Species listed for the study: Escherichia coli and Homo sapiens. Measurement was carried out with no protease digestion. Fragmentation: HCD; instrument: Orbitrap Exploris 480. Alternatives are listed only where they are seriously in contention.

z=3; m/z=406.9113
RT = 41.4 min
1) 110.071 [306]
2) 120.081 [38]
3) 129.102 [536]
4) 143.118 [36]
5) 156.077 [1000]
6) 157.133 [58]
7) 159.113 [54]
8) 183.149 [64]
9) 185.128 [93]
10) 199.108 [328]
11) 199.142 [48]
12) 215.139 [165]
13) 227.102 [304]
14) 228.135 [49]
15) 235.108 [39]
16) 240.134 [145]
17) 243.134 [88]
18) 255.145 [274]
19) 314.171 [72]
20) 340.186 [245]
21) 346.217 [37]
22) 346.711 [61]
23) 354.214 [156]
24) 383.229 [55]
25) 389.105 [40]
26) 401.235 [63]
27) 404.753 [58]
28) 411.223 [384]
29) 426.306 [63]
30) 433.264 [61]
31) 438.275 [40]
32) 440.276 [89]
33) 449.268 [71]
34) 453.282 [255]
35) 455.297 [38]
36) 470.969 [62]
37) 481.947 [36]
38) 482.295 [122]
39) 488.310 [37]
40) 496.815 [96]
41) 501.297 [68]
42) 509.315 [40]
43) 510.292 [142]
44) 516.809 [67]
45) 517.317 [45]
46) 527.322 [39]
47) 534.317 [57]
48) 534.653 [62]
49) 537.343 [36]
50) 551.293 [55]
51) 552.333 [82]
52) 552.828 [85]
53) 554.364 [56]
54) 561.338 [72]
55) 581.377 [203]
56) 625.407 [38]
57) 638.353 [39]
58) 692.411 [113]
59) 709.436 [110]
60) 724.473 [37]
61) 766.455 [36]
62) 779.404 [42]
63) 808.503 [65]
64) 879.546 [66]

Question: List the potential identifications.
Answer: PELAVQKVVVH, 0.99

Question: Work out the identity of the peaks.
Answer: 156.077: y1 | 255.145: y2 | 354.214: y3 | 453.282: y4 | 581.377: y5 | 709.436: y6 | 808.503: y7 | 404.753: y7++ | 879.546: y8 | 440.276: y8++ | 496.815: y9++ | 561.338: y10++ | 227.102: b2 | 340.186: b3 | 411.223: b4 | 510.292: b5 | 638.353: b6 | 433.264: b8++ | 692.411: y6-NH3 | 346.711: y6-NH3++ | 552.333: y10-H2O++ | 552.828: y10-NH3++ | 199.108: a2 | 383.229: a4 | 482.295: a5 | 401.235: parent-NH3+++ | 157.133: internal LA-CO | 185.128: internal LA | 199.142: internal VV | 215.139: internal EL-CO | 228.135: internal VQ | 243.134: internal EL | 314.171: internal ELA | 426.306: internal KVVV | 455.297: internal VQKV | 110.071: imm. H

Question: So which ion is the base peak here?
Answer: m/z 156.077, ion y1, the last residue (H), charge 1+.

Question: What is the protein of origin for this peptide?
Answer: 26S proteasome non-ATPase regulatory subunit 7 (PSMD7, P51665, Homo sapiens), residues 2 to 12.

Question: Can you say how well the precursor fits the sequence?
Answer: A theoretical m/z of 406.9117 puts the error at -0.9 ppm.

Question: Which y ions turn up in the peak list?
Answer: y1, y2, y3, y4, y5, y6, y7, y8, y9 and y10.